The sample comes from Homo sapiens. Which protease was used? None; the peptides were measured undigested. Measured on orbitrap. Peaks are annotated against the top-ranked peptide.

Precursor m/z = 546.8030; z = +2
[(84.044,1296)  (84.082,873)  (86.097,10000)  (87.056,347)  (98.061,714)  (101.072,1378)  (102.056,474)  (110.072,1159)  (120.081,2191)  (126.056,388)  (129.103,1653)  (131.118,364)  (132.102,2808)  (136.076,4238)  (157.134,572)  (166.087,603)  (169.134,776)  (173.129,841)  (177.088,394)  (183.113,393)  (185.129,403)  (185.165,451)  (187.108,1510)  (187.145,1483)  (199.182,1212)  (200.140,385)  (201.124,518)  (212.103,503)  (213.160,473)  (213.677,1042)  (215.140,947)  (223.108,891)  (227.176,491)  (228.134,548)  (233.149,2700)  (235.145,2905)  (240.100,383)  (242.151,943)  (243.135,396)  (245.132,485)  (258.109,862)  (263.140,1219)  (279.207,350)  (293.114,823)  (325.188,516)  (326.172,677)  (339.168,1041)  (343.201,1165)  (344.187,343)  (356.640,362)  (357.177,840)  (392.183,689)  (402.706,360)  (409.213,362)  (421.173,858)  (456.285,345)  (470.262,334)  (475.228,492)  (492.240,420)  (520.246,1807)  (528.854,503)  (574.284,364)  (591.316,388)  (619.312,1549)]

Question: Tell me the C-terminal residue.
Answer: Leucine or isoleucine, i.e. L/I.

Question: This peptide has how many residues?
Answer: 9 residues long.

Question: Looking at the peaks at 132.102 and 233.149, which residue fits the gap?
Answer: The peaks are 101.047 apart, matching threonine (T) with residue mass 101.048.

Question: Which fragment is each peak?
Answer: 132.102 y1, 233.149 y2, 263.140 b2, 392.183 b3, 520.246 b4, 619.312 b5, 215.140 y2-H2O, 343.201 y3-H2O, 344.187 y3-NH3, 456.285 y4-H2O, 245.132 b2-H2O, 235.145 a2, 591.316 a5, 185.165 int(VL-CO), 200.140 int(QV-CO), 213.160 int(VL), 228.134 int(QV), 240.100 int(EQ-H2O), 242.151 int(LQ), 258.109 int(EQ), 293.114 int(YE), 339.168 int(EQV-H2O), 357.177 int(EQV), 421.173 int(YEQ), 470.262 int(EQVL), 84.044 Imm-E-H2O, 86.097 Imm-L/I, 101.072 Imm-Q, 102.056 Imm-E, 136.076 Imm-Y

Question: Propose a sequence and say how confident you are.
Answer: VYEQVLQTL, probability 99%

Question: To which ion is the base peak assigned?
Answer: Peak at m/z 86.097, assigned Imm-L/I: the immonium ion of leucine or isoleucine.

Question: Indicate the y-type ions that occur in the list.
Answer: y1 and y2.

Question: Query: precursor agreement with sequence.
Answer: The calculated m/z comes out at 546.8004, for an error of +4.7 ppm.

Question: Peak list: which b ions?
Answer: b2, b3, b4 and b5.